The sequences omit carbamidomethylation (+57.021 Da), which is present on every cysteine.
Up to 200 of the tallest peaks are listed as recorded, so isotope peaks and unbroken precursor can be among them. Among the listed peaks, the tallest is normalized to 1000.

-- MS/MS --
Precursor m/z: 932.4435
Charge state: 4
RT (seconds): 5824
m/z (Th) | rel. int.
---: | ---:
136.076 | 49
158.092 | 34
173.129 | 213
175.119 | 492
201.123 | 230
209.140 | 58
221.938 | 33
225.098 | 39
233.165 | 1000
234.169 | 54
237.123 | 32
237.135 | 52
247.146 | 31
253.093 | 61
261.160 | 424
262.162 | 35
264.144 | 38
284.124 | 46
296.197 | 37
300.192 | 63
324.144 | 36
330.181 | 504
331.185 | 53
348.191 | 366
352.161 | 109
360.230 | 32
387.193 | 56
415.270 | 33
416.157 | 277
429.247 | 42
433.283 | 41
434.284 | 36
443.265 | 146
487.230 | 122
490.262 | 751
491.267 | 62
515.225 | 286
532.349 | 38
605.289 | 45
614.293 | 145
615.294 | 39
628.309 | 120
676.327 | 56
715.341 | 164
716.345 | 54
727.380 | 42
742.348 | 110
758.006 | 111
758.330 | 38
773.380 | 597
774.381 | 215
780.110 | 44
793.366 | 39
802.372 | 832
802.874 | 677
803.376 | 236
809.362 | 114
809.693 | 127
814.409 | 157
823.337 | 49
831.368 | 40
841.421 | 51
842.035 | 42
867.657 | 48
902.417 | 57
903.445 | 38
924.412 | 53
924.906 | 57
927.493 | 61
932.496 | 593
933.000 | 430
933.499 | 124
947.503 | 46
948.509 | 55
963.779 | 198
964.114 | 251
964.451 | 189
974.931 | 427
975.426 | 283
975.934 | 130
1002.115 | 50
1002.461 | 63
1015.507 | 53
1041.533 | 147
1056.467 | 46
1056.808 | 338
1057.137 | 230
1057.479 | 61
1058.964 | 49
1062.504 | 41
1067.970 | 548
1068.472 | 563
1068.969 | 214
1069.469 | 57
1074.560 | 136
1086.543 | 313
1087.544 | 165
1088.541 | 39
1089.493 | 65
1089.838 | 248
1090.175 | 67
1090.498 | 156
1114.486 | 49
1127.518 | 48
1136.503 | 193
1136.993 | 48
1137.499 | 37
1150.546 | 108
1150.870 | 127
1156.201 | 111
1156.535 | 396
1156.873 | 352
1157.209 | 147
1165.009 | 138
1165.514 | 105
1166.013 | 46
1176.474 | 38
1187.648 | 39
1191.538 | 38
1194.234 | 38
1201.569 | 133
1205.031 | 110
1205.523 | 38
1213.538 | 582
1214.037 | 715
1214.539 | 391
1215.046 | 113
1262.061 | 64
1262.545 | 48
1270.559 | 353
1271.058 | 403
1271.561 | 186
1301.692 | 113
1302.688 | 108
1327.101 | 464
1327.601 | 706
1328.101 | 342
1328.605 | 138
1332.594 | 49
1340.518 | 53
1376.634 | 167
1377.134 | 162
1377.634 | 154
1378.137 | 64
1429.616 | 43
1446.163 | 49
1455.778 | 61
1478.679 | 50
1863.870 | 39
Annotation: immonium Y = 136.076; y1-17 = 158.092; int LS-28 = 173.129; y1 = 175.119; int LS = 201.123; int HV-28 = 209.140; int DH-28 = 225.098; a2 = 233.165; a2 isotope = 234.169; y4-17^2+ = 237.123; int HV = 237.135; int DH = 253.093; b2 = 261.160; b2 isotope = 262.162; int PAD = 284.124; int SIV = 300.192; int HW = 324.144; b3-18 = 330.181; b3-18 isotope = 331.185; b3 = 348.191; int DHV = 352.161; y7^2+ = 387.193; int YDH = 416.157; b4-18 = 443.265; y4 = 490.262; y4 isotope = 491.267; int VYDH = 515.225; y5 = 605.289; y6 = 676.327; y19^3+ = 758.006; y7 = 773.380; y7 isotope = 774.381; y14-18^2+ = 793.366; y14^2+ = 802.372; y14^2+ isotope = 802.874; y14^2+ 2nd isotope = 803.376; y21^3+ = 809.362; y21^3+ isotope = 809.693; y8 = 902.417; y16^2+ = 924.412; y16^2+ isotope = 924.906; y25^3+ = 963.779; y25^3+ isotope = 964.114; y25^3+ 2nd isotope = 964.451; y17^2+ = 974.931; y17^2+ isotope = 975.426; y17^2+ 2nd isotope = 975.934; y26^3+ = 1002.115; y9 = 1015.507; y27^3+ = 1056.467; y18-18^2+ = 1058.964; b18^2+ = 1062.504; y18^2+ = 1067.970; y18^2+ isotope = 1068.472; y18^2+ 2nd isotope = 1068.969; y18^2+ 3rd isotope = 1069.469; b9 = 1074.560; y10 = 1086.543; y10 isotope = 1087.544; y10 2nd isotope = 1088.541; y28^3+ = 1089.493; y19^2+ = 1136.503; y30^3+ = 1156.201; y30^3+ isotope = 1156.535; y30^3+ 2nd isotope = 1156.873; y30^3+ 3rd isotope = 1157.209; y20^2+ = 1165.009; y20^2+ isotope = 1165.514; y20^2+ 2nd isotope = 1166.013; b10 = 1187.648; y11 = 1201.569; y21-17^2+ = 1205.031; y21-17^2+ isotope = 1205.523; y21^2+ = 1213.538; y21^2+ isotope = 1214.037; y21^2+ 2nd isotope = 1214.539; y21^2+ 3rd isotope = 1215.046; y22^2+ = 1270.559; y22^2+ isotope = 1271.058; y22^2+ 2nd isotope = 1271.561; b11 = 1301.692; b11 isotope = 1302.688; y23^2+ = 1327.101; y23^2+ isotope = 1327.601; y23^2+ 2nd isotope = 1328.101; y23^2+ 3rd isotope = 1328.605; y24^2+ = 1376.634; y24^2+ isotope = 1377.134; y24^2+ 2nd isotope = 1377.634; y24^2+ 3rd isotope = 1378.137; parent^2+ = 1863.870
Proposed sequence: FLSIVYDHVINPGHWTEDMRDDALEPADLSDR [very high, 99%]
Formula: C164H244N44O54S
Theoretical neutral mass: 3725.7420 Da
Explained intensity: 79%
Bonds covered: 25 of 31
Species: Cajanus cajan
Observed mass: 3725.745 Da

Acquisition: The sample was obtained from Cajanus cajan. Conditions of this sample: material: leaf. The digesting enzyme was trypsin. Note that the instrument was Q Exactive HF.